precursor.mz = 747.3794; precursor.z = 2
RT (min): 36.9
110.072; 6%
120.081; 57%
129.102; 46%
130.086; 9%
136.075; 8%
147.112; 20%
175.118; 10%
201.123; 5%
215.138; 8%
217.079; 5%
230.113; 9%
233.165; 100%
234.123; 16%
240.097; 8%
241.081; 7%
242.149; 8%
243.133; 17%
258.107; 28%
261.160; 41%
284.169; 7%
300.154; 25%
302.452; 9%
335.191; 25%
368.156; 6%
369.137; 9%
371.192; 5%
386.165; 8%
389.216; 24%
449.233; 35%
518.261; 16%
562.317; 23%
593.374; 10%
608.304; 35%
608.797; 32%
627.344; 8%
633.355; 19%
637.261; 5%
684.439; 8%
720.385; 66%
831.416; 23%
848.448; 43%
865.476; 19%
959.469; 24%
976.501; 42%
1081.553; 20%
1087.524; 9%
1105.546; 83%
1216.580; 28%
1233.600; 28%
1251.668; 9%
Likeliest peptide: FLQEQQSALNSTK
Reliability: 0.90
PTMs: none; Molecular formula: C64H104N18O23; Error: -5.3 ppm; Explained intensity: 81%; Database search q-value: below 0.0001; Source protein: DM10 domain-containing protein (A0A7M7LR58); Precursor neutral mass: 1492.744 Da
Annotated peaks: immonium F (120.081); y1-H2O (129.102); y1-NH3 (130.086); y1 (147.112); int QE-CO (230.113); a2 (233.165); int QE-H2O (240.097); int LQ (242.149); int QE (258.107); b2 (261.160); y3 (335.191); int QEQ-H2O (368.156); int LQE (371.192); int QEQ (386.165); b3 (389.216); y4 (449.233); b4 (518.261); y5 (562.317); y11-H2O^2+ (608.304); y11-NH3^2+ (608.797); y6 (633.355); y7 (720.385); y8-NH3 (831.416); y8 (848.448); y9-NH3 (959.469); y9 (976.501); y10-H2O (1087.524); y10 (1105.546); y11-NH3 (1216.580); y11 (1233.600)

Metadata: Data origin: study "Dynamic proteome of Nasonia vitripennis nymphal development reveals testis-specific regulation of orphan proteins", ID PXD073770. The biological source of the sample is Nasonia vitripennis. Cleaved with trypsin. Note that the instrument was Q Exactive HF.